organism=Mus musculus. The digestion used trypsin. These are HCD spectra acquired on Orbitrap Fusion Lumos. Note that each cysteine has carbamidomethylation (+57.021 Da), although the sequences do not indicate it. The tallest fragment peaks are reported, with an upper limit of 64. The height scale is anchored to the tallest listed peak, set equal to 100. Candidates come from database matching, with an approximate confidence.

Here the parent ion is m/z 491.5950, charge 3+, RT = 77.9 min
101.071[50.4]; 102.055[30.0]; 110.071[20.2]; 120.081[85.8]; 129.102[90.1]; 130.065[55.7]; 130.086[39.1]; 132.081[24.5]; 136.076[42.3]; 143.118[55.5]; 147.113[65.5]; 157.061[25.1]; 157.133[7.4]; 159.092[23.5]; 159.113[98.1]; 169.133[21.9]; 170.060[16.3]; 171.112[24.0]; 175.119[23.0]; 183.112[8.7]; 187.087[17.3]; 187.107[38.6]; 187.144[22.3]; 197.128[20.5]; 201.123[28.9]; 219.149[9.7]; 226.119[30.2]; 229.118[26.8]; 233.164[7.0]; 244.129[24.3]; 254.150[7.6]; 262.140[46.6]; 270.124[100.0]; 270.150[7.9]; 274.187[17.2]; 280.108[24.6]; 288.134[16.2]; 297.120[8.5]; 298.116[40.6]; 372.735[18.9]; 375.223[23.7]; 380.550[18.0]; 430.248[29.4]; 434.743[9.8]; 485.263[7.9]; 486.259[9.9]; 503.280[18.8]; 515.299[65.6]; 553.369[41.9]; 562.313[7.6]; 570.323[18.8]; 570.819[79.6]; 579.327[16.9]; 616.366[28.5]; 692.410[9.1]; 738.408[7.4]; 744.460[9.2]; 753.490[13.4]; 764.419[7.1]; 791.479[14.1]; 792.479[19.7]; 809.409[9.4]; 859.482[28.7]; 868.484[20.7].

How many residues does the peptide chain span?
12 residues in total.

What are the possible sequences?
EWQGIDKLQLDK 99%

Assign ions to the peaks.
147.113: y1
262.140: y2
375.223: y3
503.280: y4
616.366: y5
744.460: y6
372.735: y6^2+
859.482: y7
430.248: y7^2+
515.299: y9^2+
579.327: y10^2+
129.102: y1-H2O
130.086: y1-NH3
244.129: y2-H2O
486.259: y4-NH3
570.323: y10-H2O^2+
570.819: y10-NH3^2+
298.116: b2-H2O
102.055: a1
288.134: a2
101.071: Imm-Q
159.092: Imm-W

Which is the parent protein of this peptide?
Ribosomal RNA processing protein 1 homolog B (Rrp1b, Q91YK2), residues 105 to 116.